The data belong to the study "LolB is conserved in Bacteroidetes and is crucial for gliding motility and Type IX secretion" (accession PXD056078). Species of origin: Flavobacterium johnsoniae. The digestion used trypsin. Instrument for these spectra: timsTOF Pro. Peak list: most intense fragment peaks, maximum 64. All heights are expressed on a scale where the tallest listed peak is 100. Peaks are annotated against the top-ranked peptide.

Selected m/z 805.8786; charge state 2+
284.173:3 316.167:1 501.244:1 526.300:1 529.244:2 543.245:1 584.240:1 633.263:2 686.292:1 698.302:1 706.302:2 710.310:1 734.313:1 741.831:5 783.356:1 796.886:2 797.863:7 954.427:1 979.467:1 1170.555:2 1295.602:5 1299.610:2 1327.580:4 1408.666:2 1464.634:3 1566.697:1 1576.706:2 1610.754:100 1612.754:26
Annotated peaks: 284.173 y2 | 979.467 y8 | 1295.602 y11 | 1408.666 y12 | 316.167 b3 | 501.244 b5 | 1327.580 b12 | 1464.634 b13 | 686.292 b7-NH3 | 796.886 precursor-H2O²⁺ | 1610.754 precursor
Match: AMLANMAC(+57.02)SLIEHK with a sodium ion in place of a proton (+21.982 Da) (unlocalised)
ID confidence: 40%
Neutral mass: 1609.743 Da